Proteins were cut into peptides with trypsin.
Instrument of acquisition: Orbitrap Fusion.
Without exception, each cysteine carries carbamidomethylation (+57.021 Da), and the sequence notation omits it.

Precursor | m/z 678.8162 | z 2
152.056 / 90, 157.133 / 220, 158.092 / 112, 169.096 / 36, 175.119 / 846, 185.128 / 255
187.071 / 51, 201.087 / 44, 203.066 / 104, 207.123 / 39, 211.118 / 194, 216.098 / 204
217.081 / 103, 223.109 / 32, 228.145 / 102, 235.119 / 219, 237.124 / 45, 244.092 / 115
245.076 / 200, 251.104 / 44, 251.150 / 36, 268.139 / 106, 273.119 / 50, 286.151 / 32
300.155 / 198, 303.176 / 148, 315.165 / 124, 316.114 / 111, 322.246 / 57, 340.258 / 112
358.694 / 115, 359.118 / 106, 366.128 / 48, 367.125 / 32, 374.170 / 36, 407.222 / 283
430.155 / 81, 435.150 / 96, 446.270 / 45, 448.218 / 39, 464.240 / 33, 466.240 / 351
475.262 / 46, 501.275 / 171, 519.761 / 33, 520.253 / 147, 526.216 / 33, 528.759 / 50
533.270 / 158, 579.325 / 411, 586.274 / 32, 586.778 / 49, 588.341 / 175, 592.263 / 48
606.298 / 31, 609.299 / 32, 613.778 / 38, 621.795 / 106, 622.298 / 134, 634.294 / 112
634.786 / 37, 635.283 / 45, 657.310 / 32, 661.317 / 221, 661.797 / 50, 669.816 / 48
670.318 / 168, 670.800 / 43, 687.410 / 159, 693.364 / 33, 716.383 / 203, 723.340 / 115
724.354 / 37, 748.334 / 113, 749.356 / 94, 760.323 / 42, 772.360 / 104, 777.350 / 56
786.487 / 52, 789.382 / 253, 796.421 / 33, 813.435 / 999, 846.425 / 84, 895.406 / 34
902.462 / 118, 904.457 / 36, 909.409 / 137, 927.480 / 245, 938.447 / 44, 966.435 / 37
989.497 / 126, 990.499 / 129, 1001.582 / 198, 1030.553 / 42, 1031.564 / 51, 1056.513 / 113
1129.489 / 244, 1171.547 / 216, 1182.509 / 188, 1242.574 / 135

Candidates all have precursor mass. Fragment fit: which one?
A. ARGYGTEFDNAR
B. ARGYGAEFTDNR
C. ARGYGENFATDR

Final answer: C, ARGYGENFATDR. The matched b and y ions number 7 for A, 5 for B and 11 for C.

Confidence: 99%
What each peak is: 158.092 = y1-NH3 | 175.119 = y1 | 211.118 = b2-NH3 | 228.145 = b2 | 268.139 = b3-NH3 | 273.119 = y2-NH3 | 374.170 = y3-NH3 | 606.298 = a6 | 609.299 = y5 | 634.294 = b6 | 634.786 = y11-NH3 2+ | 635.283 = y11-NH3 2+ 13C | 669.816 = parent-H2O 2+ | 723.340 = y6 | 748.334 = b7 | 895.406 = b8 | 909.409 = y8 | 938.447 = a9 | 966.435 = b9 | 1129.489 = y10 | 1182.509 = b11
Likely also present: IADENPHLYQR, charge 2, m/z 678.34; its peaks: 185.128 = b2 | 300.155 = b3 | 303.176 = y2 | 466.240 = y3 | 579.325 = y4 | 716.383 = y5 | 777.350 = b7 | 813.435 = y6 | 927.480 = y7 | 1171.547 = y9